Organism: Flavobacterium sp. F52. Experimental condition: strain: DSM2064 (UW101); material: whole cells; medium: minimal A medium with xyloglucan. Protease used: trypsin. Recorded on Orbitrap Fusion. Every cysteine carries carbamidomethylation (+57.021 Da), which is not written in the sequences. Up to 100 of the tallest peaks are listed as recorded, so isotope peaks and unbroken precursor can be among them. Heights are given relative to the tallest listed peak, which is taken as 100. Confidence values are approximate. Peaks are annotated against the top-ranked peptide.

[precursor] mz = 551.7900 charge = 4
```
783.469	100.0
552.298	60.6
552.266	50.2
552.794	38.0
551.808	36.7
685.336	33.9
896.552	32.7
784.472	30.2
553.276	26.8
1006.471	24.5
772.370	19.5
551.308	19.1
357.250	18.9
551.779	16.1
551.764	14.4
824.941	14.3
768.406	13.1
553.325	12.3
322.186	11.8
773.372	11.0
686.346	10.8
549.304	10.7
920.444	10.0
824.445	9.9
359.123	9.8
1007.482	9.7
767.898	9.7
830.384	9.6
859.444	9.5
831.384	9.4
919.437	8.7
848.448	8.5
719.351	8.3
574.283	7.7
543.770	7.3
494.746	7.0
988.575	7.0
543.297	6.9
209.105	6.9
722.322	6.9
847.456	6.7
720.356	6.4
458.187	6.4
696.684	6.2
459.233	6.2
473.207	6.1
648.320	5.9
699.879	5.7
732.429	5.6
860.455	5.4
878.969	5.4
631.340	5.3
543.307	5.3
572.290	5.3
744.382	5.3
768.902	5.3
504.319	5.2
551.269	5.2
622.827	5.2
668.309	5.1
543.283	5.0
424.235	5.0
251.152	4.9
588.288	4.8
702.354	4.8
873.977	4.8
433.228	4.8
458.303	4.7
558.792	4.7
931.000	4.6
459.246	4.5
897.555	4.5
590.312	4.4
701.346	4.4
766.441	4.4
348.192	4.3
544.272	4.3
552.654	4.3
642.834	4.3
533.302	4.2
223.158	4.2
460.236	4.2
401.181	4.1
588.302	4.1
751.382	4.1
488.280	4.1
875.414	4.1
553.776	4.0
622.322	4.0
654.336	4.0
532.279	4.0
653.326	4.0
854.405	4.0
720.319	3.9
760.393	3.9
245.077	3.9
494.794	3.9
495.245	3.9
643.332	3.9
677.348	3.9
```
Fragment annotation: 357.25 y3+, 504.32 y4+, 732.43 y6+, 847.46 y7+, 424.24 y7++, 488.28 y8++, 642.83 y11++, 767.90 y13++, 824.45 y14++, 873.98 y15++, 931.00 y16++, 702.35 y18+++, 458.19 b4+, 643.33 y11++ M+1, 768.41 y13++ M+1, 768.90 y13++ M+2, 824.94 y14++ M+1
Possible identities:
#1 VDENVIHIHGDKDEVFPIK [90%]
Chemical formula: C99H154N26O31; Error: +1.6 ppm; Bonds covered: 11 of 18; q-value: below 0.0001